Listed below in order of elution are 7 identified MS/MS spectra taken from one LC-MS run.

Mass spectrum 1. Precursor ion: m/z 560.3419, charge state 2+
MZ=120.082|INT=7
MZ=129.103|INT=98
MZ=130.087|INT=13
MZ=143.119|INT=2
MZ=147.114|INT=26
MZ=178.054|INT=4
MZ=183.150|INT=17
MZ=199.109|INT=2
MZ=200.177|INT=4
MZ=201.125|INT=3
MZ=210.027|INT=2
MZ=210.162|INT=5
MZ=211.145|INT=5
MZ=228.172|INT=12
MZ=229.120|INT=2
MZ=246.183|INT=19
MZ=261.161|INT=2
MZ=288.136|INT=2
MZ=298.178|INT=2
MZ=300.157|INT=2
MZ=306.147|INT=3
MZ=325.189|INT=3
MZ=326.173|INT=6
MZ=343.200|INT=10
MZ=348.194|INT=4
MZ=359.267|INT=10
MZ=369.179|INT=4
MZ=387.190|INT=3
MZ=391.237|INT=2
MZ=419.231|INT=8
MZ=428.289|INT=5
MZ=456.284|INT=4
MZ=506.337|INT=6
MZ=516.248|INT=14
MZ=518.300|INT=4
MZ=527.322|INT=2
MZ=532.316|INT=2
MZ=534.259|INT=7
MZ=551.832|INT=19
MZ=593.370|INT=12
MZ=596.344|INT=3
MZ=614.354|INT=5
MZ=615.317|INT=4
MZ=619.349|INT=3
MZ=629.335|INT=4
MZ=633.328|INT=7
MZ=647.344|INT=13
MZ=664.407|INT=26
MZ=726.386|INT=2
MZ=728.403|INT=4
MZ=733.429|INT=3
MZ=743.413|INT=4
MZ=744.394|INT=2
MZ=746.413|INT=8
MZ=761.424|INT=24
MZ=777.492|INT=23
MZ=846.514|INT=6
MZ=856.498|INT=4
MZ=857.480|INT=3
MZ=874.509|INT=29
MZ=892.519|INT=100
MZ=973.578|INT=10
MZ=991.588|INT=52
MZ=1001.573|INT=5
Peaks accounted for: 120.082 (imm F), 129.103 (y1-H2O), 130.087 (y1-NH3), 147.114 (y1), 200.177 (a2), 201.125 (int DI-CO), 210.162 (b2-H2O), 211.145 (b2-NH3), 228.172 (b2), 229.120 (int DI), 246.183 (y2), 261.161 (int FL), 288.136 (int ASF-H2O), 300.157 (int DIA), 306.147 (int ASF), 325.189 (b3-H2O), 326.173 (b3-NH3), 343.200 (b3), 348.194 (int SFL), 359.267 (y3), 387.190 (int DIAS), 419.231 (int IASF), 428.289 (a4), 456.284 (b4), 506.337 (y4), 527.322 (b5), 551.832 (precursor-NH3++), 593.370 (y5), 596.344 (b6-H2O), 614.354 (b6), 664.407 (y6), 733.429 (a7), 743.413 (b7-H2O), 744.394 (b7-NH3), 761.424 (b7), 777.492 (y7), 846.514 (a8), 856.498 (b8-H2O), 857.480 (b8-NH3), 874.509 (b8), 892.519 (y8), 973.578 (b9), 991.588 (y9)
Shortlist:
* KVDIASFLVK | secure
PTMs: none
Elemental formula: C53H90N12O14
Monoisotopic mass: 1118.6699 Da
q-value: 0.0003

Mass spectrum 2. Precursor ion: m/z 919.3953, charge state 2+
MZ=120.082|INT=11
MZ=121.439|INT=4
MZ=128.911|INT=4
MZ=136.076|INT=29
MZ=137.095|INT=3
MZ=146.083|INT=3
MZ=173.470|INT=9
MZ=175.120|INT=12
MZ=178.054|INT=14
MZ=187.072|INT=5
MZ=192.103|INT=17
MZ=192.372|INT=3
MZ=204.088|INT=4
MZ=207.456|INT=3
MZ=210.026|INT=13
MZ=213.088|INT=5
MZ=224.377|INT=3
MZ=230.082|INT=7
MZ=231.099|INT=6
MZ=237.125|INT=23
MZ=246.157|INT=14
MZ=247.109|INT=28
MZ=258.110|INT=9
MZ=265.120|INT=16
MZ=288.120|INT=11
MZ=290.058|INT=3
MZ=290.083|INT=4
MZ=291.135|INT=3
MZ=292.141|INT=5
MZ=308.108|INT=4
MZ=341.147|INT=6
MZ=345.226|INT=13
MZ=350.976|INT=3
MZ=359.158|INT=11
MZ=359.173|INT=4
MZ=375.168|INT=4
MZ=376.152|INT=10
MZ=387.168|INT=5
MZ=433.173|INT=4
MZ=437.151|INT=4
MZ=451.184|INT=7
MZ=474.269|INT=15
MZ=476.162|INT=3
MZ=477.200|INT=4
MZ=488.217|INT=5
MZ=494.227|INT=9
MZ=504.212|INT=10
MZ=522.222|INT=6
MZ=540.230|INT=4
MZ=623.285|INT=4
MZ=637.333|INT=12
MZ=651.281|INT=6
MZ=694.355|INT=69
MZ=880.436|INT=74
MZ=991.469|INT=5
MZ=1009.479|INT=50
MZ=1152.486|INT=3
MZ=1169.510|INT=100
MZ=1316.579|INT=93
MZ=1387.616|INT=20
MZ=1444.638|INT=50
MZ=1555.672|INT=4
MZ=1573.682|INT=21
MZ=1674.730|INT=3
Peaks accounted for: 120.082 (imm F), 136.076 (imm Y), 175.120 (y1), 187.072 (int EG), 213.088 (int TE-H2O), 231.099 (int TE), 237.125 (a2), 246.157 (y2), 247.109 (b2-H2O), 258.110 (int EGA), 265.120 (b2), 288.120 (int TEG), 290.083 (int C[+57.0215]E), 308.108 (int FC[+57.0215]), 345.226 (y3), 359.158 (int TEGA), 376.152 (b3-H2O), 433.173 (b4-H2O), 437.151 (int FC[+57.0215]E), 451.184 (b4), 474.269 (y4), 476.162 (int C[+57.0215]EW), 494.227 (a5), 504.212 (b5-H2O), 522.222 (b5), 637.333 (y5), 651.281 (b6-H2O), 694.355 (y6), 880.436 (y7), 991.469 (y8-H2O), 1009.479 (y8), 1152.486 (y9-NH3), 1169.510 (y9), 1316.579 (y10), 1387.616 (y11), 1444.638 (y12), 1555.672 (y13-H2O), 1573.682 (y13), 1674.730 (y14)
Shortlist:
* YTEGAFC[+57.0215]EWGYEVAR | secure
PTMs: carbamidomethylation on C7
Elemental formula: C83H112N20O26S
Monoisotopic mass: 1836.7777 Da
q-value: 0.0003

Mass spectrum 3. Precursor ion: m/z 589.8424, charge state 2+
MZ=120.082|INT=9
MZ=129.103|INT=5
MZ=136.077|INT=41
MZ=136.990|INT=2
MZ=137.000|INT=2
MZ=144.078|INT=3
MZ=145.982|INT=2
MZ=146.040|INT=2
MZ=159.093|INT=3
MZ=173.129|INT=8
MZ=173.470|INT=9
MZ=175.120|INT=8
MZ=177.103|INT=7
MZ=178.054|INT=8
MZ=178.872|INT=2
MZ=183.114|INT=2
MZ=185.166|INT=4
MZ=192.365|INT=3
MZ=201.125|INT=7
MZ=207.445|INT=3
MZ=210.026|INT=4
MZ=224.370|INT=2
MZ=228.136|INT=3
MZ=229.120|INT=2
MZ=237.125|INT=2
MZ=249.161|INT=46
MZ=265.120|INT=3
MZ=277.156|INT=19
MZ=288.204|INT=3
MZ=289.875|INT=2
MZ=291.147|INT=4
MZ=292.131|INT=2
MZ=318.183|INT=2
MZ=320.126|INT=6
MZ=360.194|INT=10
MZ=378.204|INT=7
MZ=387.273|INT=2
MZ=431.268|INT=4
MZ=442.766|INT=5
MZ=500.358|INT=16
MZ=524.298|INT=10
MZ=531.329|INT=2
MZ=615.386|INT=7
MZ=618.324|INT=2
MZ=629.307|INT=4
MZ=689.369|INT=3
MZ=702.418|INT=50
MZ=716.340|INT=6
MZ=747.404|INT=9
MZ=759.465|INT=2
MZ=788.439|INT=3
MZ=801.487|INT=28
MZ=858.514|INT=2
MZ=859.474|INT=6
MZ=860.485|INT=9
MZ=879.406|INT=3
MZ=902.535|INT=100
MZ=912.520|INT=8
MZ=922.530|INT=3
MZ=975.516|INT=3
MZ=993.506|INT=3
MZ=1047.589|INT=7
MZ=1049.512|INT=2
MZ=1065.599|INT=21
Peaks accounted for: 136.077 (imm Y), 173.129 (int TV-CO), 175.120 (y1), 183.114 (int TV-H2O), 201.125 (int TV), 237.125 (int YT-CO), 249.161 (a2), 265.120 (int YT), 277.156 (b2), 288.204 (y2), 360.194 (b3-H2O), 378.204 (b3), 387.273 (y3), 442.766 (y8-H2O++), 500.358 (y4), 524.298 (y9-H2O++), 615.386 (y5), 702.418 (y6), 801.487 (y7), 902.535 (y8), 1047.589 (y9-H2O), 1065.599 (y9)
Shortlist:
* IYTVSDLVLR | secure
PTMs: none
Elemental formula: C54H91N13O16
Monoisotopic mass: 1177.6707 Da
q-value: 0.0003
Likely interfering peptide: EVPPNALGLYSYYQR (3+), giving 229.120 (b2), 629.307 (y4), 716.340 (y5), 879.406 (y6), 1049.512 (y8)

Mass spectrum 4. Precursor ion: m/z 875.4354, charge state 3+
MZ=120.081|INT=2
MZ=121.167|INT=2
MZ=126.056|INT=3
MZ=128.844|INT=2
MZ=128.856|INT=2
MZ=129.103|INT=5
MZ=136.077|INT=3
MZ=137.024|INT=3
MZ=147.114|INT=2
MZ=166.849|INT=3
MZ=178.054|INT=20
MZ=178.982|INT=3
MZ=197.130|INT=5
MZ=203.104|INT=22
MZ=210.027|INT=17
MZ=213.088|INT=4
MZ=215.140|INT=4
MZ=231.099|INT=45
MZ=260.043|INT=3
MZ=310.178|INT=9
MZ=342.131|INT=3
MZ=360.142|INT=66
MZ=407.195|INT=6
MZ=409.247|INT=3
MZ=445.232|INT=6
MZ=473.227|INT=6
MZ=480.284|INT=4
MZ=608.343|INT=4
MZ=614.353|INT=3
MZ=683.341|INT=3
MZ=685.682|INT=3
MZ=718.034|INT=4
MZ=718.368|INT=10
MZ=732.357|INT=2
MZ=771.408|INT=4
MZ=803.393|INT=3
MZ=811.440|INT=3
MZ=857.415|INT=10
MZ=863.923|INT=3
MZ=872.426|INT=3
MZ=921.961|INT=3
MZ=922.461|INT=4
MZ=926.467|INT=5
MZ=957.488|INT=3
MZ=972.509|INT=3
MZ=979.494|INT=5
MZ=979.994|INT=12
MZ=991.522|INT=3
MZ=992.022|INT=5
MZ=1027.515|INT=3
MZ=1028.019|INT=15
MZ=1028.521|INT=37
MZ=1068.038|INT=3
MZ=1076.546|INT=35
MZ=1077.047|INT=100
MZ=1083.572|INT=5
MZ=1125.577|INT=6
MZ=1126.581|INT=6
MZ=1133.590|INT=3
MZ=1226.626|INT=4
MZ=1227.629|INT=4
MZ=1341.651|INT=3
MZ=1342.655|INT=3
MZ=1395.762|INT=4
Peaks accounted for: 129.103 (y1-H2O), 136.077 (imm Y), 147.114 (y1), 203.104 (a2), 213.088 (b2-H2O), 231.099 (b2), 310.178 (y2), 342.131 (b3-H2O), 360.142 (b3), 407.195 (int YKD), 409.247 (y3), 445.232 (a4), 473.227 (b4), 480.284 (y4), 608.343 (y5), 683.341 (int PPPDLY), 732.357 (int PDLYKD), 771.408 (y6), 921.961 (y15-H2O++), 922.461 (y15-NH3++), 957.488 (y7), 979.494 (y16++), 1028.019 (y17++), 1028.521 (y8), 1068.038 (y18-NH3++), 1076.546 (y18++), 1125.577 (y9), 1126.581 (y9 M+1), 1226.626 (y10), 1227.629 (y10 M+1), 1341.651 (y11), 1342.655 (y11 M+1)
Shortlist:
* TEEIPPPDLYKDTPAWYQAVYK | secure
PTMs: none
Elemental formula: C124H178N26O37
Monoisotopic mass: 2623.2846 Da
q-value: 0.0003

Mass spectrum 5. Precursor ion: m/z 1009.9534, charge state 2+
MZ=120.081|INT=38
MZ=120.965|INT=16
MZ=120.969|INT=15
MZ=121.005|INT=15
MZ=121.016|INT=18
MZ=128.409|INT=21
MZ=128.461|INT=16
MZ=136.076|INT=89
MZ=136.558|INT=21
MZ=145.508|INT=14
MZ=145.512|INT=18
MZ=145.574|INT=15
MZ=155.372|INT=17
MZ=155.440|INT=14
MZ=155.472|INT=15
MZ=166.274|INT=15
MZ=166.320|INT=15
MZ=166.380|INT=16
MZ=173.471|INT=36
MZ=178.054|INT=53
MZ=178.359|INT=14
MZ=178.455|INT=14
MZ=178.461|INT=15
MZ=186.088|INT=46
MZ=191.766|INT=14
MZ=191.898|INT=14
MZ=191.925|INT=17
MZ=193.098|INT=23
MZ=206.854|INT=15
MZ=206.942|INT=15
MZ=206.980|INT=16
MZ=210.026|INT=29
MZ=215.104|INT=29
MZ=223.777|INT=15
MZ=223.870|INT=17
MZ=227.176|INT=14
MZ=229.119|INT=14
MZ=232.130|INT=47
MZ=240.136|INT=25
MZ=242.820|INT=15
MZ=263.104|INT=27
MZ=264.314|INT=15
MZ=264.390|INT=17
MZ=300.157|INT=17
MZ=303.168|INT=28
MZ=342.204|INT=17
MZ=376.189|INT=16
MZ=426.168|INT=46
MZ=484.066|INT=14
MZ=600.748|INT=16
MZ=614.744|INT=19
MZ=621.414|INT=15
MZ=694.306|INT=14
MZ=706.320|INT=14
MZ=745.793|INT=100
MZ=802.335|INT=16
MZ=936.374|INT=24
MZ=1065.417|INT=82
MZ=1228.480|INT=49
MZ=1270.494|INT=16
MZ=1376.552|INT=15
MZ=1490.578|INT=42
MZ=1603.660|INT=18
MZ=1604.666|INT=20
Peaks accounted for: 120.081 (imm F), 136.076 (imm Y), 186.088 (int AN), 193.098 (a2), 215.104 (y2-NH3), 227.176 (int LI), 229.119 (int DL), 232.130 (y2), 263.104 (int FD), 303.168 (y3), 342.204 (int DLI), 376.189 (int FDL), 426.168 (int YFD), 614.744 (b11++), 706.320 (b7), 745.793 (b13++), 802.335 (b14++), 936.374 (b9), 1065.417 (b10), 1228.480 (b11), 1490.578 (b13), 1603.660 (b14), 1604.666 (b14 M+1)
Shortlist:
* GYGGKNEDDEYFDLIANV | probable
PTMs: none
Elemental formula: C89H127N21O33
Monoisotopic mass: 2017.8905 Da
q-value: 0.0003

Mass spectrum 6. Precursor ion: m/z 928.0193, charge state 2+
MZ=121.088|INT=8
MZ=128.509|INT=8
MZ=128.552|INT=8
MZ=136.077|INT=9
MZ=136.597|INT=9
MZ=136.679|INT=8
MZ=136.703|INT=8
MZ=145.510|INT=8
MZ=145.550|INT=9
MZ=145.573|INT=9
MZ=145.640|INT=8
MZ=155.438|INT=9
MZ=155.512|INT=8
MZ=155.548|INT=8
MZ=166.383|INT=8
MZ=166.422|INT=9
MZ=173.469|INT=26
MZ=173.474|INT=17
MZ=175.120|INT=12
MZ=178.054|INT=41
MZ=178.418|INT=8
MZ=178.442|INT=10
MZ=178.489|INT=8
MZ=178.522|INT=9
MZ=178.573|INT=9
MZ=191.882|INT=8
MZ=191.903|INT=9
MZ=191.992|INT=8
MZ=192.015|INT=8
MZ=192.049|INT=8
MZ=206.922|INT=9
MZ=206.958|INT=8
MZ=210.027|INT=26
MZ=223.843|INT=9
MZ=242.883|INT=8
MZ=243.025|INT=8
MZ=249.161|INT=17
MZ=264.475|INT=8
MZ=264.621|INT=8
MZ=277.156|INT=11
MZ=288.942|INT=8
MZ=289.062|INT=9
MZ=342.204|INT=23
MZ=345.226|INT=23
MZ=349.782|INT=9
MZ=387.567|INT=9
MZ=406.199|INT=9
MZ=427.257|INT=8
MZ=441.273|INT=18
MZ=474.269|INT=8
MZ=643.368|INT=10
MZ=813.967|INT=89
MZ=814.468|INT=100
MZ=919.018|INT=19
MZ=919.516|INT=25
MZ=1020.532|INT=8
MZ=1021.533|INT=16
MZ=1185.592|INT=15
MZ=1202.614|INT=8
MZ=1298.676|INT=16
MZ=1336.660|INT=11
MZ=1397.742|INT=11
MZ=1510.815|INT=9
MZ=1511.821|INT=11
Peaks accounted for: 175.120 (y1), 342.204 (b3), 345.226 (y3), 427.257 (int DLVV), 441.273 (b4), 474.269 (y4), 813.967 (y14++), 814.468 (y14++ M+1), 919.018 (precursor-H2O++), 919.516 (precursor-NH3++), 1185.592 (y10-NH3), 1202.614 (y10), 1298.676 (y11-NH3), 1397.742 (y12-NH3), 1510.815 (b13), 1511.821 (b13 M+1)
Shortlist:
* IDLVVLSNELREELGR | probable
PTMs: none
Elemental formula: C80H139N23O27
Monoisotopic mass: 1854.0211 Da
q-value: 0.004

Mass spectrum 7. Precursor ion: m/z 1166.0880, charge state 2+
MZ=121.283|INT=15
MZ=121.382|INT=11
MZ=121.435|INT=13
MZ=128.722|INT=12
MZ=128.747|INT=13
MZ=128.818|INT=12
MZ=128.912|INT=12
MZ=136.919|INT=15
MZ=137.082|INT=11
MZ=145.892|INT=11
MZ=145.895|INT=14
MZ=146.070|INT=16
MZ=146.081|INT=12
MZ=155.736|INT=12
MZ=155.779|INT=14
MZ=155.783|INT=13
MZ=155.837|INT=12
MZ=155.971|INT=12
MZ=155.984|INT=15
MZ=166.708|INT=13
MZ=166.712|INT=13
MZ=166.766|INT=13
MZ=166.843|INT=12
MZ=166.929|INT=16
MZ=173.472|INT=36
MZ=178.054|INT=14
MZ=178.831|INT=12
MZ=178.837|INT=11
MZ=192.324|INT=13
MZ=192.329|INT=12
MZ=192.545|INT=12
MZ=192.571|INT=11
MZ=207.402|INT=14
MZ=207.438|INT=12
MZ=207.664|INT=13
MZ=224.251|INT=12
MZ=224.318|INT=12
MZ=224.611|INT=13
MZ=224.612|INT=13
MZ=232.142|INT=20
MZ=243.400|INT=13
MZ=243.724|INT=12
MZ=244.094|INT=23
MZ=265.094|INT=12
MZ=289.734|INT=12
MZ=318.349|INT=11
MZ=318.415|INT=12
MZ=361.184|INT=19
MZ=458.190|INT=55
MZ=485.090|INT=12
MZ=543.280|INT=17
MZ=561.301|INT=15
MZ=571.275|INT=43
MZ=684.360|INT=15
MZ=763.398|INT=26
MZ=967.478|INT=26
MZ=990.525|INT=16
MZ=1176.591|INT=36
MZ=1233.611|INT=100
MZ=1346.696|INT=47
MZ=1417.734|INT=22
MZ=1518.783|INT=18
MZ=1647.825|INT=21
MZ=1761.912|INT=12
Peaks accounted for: 232.142 (y2), 244.094 (int QD), 361.184 (y3), 458.190 (b4), 543.280 (a5), 561.301 (y5), 571.275 (b5), 684.360 (b6), 763.398 (y7), 967.478 (b9-H2O), 990.525 (y9), 1176.591 (y11), 1233.611 (y12), 1346.696 (y13), 1417.734 (y14), 1518.783 (y15), 1647.825 (y16)
Shortlist:
* DVQDIIETAIGGENITTTVEGR | secure
PTMs: none
Elemental formula: C97H163N27O39
Monoisotopic mass: 2330.1601 Da
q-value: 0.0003

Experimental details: The analysed material came from Candidatus Kuenenia stuttgartensis. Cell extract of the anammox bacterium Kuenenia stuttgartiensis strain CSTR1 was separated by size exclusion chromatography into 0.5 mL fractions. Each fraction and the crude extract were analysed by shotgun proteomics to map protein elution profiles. Sample conditions: run type: fraction series; strain: CSTR1; material: cell extract; extract: size exclusion fraction F3 (0.5 mL); fraction: F3. The proteins were cleaved with trypsin. Tandem mass spectra were obtained on Orbitrap Fusion by means of HCD fragmentation.